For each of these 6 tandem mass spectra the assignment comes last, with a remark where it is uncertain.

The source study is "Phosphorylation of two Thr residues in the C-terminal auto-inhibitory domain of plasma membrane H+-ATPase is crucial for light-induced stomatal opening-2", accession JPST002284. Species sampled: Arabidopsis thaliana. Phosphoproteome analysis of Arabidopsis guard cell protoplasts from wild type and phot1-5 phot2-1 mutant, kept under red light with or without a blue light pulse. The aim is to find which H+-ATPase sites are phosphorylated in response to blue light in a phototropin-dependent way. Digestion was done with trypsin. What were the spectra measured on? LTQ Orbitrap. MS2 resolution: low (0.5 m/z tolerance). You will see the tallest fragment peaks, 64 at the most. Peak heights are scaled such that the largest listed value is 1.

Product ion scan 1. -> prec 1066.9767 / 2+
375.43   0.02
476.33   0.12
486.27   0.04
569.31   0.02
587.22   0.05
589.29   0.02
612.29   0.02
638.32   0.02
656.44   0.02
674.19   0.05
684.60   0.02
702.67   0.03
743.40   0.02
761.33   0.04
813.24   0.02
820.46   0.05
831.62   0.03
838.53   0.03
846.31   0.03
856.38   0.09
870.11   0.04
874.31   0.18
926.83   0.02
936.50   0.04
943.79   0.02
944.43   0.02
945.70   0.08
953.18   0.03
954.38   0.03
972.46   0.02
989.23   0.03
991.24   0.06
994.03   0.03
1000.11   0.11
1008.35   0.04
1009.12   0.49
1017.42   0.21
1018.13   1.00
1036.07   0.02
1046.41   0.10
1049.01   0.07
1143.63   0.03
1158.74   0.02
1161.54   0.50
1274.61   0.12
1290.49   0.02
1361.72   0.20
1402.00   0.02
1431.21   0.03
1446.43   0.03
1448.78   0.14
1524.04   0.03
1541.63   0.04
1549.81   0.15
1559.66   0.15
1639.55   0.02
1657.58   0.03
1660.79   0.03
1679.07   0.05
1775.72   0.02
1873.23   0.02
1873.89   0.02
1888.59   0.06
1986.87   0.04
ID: AS[+79.9663]SEETSSIDTNELITDLK
ID confidence: tentative, 60%
Not ruled out: ASS[+79.9663]EETSSIDTNELITDLK, speculative, 35%
Positional isomers that this scan does not fully resolve.
Identified fragments, assuming the first: 375.43 y3 | 476.33 y4 | 486.27 b5-H3PO4 | 587.22 b6-H3PO4 | 589.29 y5 | 674.19 b7-H3PO4 | 684.60 y6-H2O | 702.67 y6 | 761.33 b8-H3PO4 | 831.62 y7 | 874.31 b9-H3PO4 | 945.70 y8 | 954.38 b9-H2O | 972.46 b9 | 989.23 b10-H3PO4 | 1018.13 precursor-H3PO4^2 | 1046.41 y9 | 1143.63 y10-H2O | 1161.54 y10 | 1274.61 y11 | 1361.72 y12 | 1448.78 y13 | 1549.81 y14 | 1559.66 b15-H3PO4 | 1639.55 b15-H2O | 1657.58 b15 | 1775.72 b17-H3PO4 | 1873.89 b17 | 1986.87 b18

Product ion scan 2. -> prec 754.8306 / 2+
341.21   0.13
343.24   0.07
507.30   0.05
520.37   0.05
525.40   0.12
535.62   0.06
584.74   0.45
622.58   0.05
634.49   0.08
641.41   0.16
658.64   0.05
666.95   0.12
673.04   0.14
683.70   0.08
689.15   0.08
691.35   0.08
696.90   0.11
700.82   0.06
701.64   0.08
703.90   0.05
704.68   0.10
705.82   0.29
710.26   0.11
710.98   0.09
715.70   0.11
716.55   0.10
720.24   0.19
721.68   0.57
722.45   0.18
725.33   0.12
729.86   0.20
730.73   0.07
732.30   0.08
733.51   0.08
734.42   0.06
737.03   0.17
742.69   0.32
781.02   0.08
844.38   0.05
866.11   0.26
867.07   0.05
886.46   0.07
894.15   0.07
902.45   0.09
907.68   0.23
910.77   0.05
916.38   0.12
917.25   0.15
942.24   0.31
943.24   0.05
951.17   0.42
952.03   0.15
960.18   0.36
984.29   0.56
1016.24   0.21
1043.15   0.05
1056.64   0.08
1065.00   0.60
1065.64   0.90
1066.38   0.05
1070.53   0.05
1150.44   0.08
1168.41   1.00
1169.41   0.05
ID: INIPSPS[+79.9663]PPSS[+79.9663]PR
ID confidence: fair, 65%
Not ruled out: INIPSPS[+79.9663]PPS[+79.9663]SPR, speculative, 30%
Positional isomers that this scan does not fully resolve.
Identified fragments, assuming the first: 341.21 b3 or y3-H3PO4 | 507.30 b5-H2O | 525.40 b5 or y5-H3PO4 | 584.74 y10^2 | 641.41 y11^2 | 691.35 b7-H3PO4 | 705.82 precursor-H3PO4^2 | 720.24 y6 | 984.29 y8 | 1150.44 y10-H2O | 1168.41 y10 | 1169.41 y10+i

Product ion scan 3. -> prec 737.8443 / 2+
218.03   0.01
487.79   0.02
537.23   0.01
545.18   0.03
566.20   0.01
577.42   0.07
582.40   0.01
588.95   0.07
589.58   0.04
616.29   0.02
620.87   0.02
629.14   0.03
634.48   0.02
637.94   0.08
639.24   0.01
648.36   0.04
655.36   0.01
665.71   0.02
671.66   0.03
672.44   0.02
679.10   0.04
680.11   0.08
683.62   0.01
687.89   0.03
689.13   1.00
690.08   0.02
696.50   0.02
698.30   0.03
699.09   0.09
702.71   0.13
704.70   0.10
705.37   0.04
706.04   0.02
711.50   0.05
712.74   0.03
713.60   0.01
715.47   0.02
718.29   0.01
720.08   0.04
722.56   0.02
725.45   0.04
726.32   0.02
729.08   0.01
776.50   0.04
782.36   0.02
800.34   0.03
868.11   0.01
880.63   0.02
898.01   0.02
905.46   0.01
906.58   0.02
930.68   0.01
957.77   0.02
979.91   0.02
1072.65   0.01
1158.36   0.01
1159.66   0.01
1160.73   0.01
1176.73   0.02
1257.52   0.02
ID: SLSDS[+79.9663]EKAPYVAK
ID confidence: firm, 98%
Identified fragments: 487.79 y9-H3PO4^2 | 545.18 y10-H3PO4^2 | 577.42 y5 | 588.95 y11-H3PO4^2 | 637.94 y11^2 | 648.36 y6 | 689.13 precursor-H3PO4^2 | 699.09 b6 | 776.50 y7 | 800.34 b8-H3PO4 | 1176.73 y11-H3PO4

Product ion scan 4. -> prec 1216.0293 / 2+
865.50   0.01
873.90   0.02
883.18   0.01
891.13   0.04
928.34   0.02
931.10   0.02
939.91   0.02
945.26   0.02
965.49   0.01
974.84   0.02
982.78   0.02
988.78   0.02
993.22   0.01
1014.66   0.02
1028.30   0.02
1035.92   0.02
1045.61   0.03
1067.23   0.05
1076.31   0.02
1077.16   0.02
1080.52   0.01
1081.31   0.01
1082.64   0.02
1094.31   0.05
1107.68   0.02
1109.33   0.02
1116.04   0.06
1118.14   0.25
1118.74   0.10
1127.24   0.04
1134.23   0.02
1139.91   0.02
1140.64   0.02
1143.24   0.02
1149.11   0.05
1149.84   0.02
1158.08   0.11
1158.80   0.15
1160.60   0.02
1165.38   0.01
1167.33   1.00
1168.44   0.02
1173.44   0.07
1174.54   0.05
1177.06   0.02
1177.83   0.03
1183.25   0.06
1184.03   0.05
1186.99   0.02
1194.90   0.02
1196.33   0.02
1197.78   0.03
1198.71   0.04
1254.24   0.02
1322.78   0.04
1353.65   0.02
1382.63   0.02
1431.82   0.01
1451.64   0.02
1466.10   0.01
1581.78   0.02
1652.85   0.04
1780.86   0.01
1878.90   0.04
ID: TVANS[+79.9663]PEALQS[+79.9663]PHSSESAFALK
ID confidence: fair, 75%
Not ruled out: TVANS[+79.9663]PEALQSPHSS[+79.9663]ESAFALK, speculative, 5%; TVANS[+79.9663]PEALQSPHSSES[+79.9663]AFALK, speculative, 5%; TVANS[+79.9663]PEALQSPHS[+79.9663]SESAFALK, speculative, 5%
Positional isomers that this scan does not fully resolve.
Identified fragments, assuming the first: 865.50 b9-H3PO4 | 891.13 y17-H3PO4^2 | 1067.23 y20-H3PO4^2 | 1116.04 y20^2 | 1160.60 b11-H3PO4 | 1167.33 precursor-H3PO4^2 | 1451.64 y13-NH3 | 1581.78 y14 | 1652.85 y15 | 1780.86 y17-H3PO4 | 1878.90 y17

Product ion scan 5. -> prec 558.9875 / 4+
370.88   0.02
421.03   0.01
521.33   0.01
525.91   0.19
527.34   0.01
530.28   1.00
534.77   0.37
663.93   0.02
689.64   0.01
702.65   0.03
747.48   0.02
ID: KLDHFVC[+57.0215]AEC[+57.0215]S[+79.9663]SDDDVKK
ID confidence: speculative, 30%
Not ruled out: KLDHFVC[+57.0215]AEC[+57.0215]SS[+79.9663]DDDVKK, speculative, 30%
Positional isomers that this scan does not fully resolve.
Identified fragments, assuming the first: 370.88 b6^2 | 525.91 y13-H2O^3 or y13-NH3^3 | 534.77 precursor-H3PO4^4 | 702.65 y17^3 | 747.48 y12^2

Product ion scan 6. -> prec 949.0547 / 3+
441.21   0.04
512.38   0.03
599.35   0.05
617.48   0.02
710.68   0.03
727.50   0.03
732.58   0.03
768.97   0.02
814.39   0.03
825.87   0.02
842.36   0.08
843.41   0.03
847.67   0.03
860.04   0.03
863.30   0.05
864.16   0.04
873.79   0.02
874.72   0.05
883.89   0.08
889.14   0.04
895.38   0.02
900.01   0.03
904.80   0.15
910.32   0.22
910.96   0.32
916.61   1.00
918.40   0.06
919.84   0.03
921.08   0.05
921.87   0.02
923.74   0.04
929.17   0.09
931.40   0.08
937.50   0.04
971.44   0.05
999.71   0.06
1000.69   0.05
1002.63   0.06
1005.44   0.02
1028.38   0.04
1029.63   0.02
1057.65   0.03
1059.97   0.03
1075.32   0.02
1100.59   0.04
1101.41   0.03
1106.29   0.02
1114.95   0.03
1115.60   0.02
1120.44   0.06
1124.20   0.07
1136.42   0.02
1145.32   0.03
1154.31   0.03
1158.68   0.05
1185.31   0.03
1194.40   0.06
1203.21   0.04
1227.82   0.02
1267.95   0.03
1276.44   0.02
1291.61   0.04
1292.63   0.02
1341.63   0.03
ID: RSFLLDDASDGNES[+79.9663]GTEEDQSAFM[+15.9949]K
ID confidence: good, 85%
Not ruled out: RSFLLDDASDGNESGT[+79.9663]EEDQSAFM[+15.9949]K, speculative, 15%
Positional isomers that this scan does not fully resolve.
Identified fragments, assuming the first: 441.21 y3 | 512.38 y4 | 617.48 b5 | 842.36 y7 | 843.41 y7+i | 863.30 y15^2 | 889.14 b17-H3PO4^2 | 916.61 precursor-H3PO4^3 | 918.40 b8 | 921.08 y16^2 | 929.17 b17-H2O^2 | 971.44 y8 | 1005.44 b9 | 1059.97 b19^2 | 1100.59 y9 | 1101.41 y9+i | 1120.44 b10 | 1291.61 b12 | 1292.63 b12+i